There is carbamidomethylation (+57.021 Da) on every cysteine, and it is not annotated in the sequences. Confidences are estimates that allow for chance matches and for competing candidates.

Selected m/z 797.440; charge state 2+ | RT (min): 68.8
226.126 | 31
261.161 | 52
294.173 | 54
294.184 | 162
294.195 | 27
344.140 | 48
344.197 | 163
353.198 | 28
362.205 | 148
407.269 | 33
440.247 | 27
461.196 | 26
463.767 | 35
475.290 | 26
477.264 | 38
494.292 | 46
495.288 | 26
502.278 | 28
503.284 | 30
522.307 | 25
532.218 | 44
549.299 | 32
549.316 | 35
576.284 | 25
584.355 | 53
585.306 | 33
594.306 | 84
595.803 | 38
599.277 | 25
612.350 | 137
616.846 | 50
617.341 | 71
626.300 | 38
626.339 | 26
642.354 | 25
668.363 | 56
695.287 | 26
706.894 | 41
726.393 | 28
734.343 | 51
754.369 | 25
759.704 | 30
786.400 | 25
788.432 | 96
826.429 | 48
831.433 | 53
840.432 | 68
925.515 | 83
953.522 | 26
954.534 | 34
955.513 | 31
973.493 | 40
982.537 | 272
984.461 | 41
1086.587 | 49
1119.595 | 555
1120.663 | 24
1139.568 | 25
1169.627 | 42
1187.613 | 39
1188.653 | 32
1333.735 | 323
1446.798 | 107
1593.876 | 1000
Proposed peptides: {"FLTLHGGNLFSLFK": "high, 99%"}
Chemical formula: C78H116N18O18
Monoisotopic mass: 1592.8715 Da
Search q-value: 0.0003
Ions assigned:
294.184: y2 +FK
407.269: y3 +L
494.292: y4 +S
925.515: y8
982.537: y9 +G
1119.595: y10 +H
616.846: y11++ +L
1333.735: y12 +T
1446.798: y13 +L
261.161: b2 +FL
362.205: b3 +T
475.290: b4 +L
612.350: b5 +H
726.393: b7 +GG
840.432: b8 +N
953.522: b9 +L
477.264: b9++
1187.613: b11 +FS
594.306: b11++
344.197: b3-H2O
1169.627: b11-H2O
585.306: b11-H2O++
642.354: b12-NH3++
584.355: a5
788.432: precursor-H2O++
1593.876: precursor

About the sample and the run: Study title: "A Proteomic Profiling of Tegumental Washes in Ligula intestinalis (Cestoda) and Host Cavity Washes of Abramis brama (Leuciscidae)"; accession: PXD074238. Sample conditions: extract: PBS wash with protease inhibitors. The proteins had been digested by trypsin. Run on timsTOF Pro.